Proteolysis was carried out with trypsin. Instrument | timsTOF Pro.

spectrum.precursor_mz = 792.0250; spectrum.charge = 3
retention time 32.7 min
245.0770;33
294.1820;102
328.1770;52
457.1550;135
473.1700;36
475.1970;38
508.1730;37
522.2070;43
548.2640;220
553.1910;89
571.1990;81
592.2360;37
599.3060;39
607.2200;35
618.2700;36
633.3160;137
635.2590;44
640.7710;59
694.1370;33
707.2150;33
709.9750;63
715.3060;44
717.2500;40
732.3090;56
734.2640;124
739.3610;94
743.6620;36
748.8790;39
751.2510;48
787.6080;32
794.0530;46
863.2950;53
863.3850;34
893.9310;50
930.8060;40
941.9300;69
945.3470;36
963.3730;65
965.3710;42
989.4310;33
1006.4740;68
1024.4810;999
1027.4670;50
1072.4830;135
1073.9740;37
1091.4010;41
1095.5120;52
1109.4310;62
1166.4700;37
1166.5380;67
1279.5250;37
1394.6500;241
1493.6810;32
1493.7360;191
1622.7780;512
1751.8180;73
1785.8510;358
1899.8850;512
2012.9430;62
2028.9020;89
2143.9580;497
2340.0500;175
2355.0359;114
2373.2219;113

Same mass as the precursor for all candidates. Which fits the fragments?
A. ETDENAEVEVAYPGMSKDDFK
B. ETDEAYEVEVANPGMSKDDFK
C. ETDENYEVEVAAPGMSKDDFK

C fits best. Matched b and y ions by option: 8 for A, 7 for B and 14 for C.

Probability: 99%
Assigned peaks: 294.1820 (y2); 739.3610 (y6); 1024.4810 (y9); 1095.5120 (y10); 548.2640 (y10²⁺); 633.3160 (y12²⁺); 1493.7360 (y14); 1622.7780 (y15); 1785.8510 (y16); 1899.8850 (y17); 2143.9580 (y19); 1072.4830 (y19²⁺); 1109.4310 (b9); 1279.5250 (b11); 1006.4740 (y9-H2O); 941.9300 (y17-NH3²⁺); 457.1550 (b4-H2O); 571.1990 (b5-H2O); 734.2640 (b6-H2O); 245.0770 (int DE)